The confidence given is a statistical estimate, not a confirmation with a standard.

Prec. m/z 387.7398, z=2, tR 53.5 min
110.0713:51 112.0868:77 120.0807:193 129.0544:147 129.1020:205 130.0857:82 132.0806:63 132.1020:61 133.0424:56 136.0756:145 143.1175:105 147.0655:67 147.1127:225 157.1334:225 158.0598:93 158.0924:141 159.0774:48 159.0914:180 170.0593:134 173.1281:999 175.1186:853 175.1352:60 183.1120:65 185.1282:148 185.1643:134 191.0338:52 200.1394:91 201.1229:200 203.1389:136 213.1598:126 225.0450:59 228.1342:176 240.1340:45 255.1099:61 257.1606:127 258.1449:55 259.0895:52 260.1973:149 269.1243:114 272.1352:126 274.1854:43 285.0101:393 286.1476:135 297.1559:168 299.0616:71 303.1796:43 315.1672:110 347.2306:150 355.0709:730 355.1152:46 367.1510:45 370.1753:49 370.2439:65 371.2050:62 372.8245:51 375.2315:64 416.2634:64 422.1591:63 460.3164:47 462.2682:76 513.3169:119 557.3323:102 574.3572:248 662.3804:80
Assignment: SLNLSIK
ID confidence: fairly high, 90%
Other possibilities: -
Modifications: none; Calculated mass: 773.4647 Da; Error: +0.4 ppm; Matched intensity: 30%; Cleavages seen: 5 of 6; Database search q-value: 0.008; Precursor neutral mass: 773.465 Da
Matched peaks:
mz,ion
129.10,y1-H2O
130.09,y1-NH3
147.11,y1
173.13,a2
183.11,b2-H2O
201.12,b2
260.20,y2
297.16,b3-H2O
315.17,b3
347.23,y3
460.32,y4
557.33,y5-NH3
574.36,y5

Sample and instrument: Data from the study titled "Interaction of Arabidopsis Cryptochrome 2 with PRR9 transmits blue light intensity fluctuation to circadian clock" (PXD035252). Species of origin: Arabidopsis thaliana. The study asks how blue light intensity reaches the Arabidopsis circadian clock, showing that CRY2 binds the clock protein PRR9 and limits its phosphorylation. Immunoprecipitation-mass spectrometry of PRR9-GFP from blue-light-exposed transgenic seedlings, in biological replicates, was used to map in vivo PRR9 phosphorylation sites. The sample: genotype: PRR9:PRR9-GFP transgenic; material: seedlings; treatment: blue light 40 µmol m-2 s-1; time: 5 h blue light from ZT0 (ZT5); medium: MS medium with 3% sucrose; extract: GFP-Trap immunoprecipitation of PRR9-GFP, on-bead trypsin digest. Enzyme used for proteolysis: trypsin. Measured on Orbitrap Fusion Lumos (HCD).